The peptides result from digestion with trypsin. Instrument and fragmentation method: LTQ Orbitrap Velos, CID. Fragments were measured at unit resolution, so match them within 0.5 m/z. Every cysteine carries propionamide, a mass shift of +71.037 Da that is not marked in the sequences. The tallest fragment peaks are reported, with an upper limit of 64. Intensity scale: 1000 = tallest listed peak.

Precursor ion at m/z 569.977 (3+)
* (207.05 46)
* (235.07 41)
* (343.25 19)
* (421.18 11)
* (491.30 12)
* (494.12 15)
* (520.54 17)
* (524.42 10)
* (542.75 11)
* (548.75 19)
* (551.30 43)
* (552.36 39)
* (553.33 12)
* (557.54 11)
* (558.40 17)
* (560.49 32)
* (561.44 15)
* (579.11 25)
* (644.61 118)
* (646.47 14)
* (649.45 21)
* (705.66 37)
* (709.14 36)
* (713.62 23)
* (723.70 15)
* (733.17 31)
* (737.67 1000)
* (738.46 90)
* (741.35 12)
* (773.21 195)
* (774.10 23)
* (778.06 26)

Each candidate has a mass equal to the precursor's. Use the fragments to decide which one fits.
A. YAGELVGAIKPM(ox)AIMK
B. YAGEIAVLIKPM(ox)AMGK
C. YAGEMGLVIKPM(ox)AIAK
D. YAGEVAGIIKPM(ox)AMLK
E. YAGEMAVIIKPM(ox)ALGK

C - YAGEMGLVIKPM(ox)AIAK.

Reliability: 95%
Annotated peaks:
m/z 207.05: a(2)
m/z 235.07: b(2)
m/z 579.11: y(11)^2+
m/z 644.61: y(12)^2+
m/z 709.14: y(13)^2+
m/z 737.67: y(14)^2+
m/z 773.21: y(15)^2+